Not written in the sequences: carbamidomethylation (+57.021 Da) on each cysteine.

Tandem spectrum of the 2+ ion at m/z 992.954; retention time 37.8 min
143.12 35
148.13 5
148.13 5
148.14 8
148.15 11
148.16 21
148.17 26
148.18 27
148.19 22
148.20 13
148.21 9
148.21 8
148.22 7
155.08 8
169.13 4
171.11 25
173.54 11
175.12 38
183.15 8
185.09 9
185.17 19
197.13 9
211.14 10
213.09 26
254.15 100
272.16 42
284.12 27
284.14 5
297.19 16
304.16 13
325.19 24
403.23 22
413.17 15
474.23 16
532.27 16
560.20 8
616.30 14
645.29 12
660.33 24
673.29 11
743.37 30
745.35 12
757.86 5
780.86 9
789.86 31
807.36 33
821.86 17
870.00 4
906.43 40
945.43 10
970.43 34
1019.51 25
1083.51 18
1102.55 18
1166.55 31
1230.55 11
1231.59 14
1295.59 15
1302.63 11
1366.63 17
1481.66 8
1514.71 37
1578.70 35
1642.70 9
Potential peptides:
1. GLTAPDAEM(+15.99)LYM(+15.99)QEVER | 0.99
Modifications: oxidation on M9 and oxidation on M12 | Cleavages seen: 12 of 16 | Protein: Tyrosine-protein phosphatase non-receptor type 21 (PTPN21, Q16825) | Residues: 197-213 | Organism: Homo sapiens | Measured neutral mass: 1983.893 Da
Peak labels: {"b3-H2O": 254.15, "b3": 272.16, "y7-CH4SO": 906.43, "y1": 175.12, "a2": 143.12, "y13-CH4SO": 1578.70, "y7": 970.43, "y6": 807.36, "y9-CH4SO": 1166.55, "y13-CH4SO 2+": 789.86, "y6-CH4SO": 743.37, "int. APD": 284.12, "b2": 171.11, "y8-CH4SO": 1019.51, "b4-H2O": 325.19, "y5": 660.33, "y3": 403.23, "y8": 1083.51, "y13 2+": 821.86, "y11-CH4SO": 1366.63, "y4": 532.27, "y10-CH4SO": 1295.59, "int. PDAE": 413.17, "y2": 304.16, "int. PDAEM(+15.99)L": 673.29, "y9": 1230.55, "y13": 1642.70, "y12-CH4SO": 1481.66, "int. PDAEM(+15.99)": 560.20}

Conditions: enzyme=trypsin. Spectrometer: Orbitrap Fusion.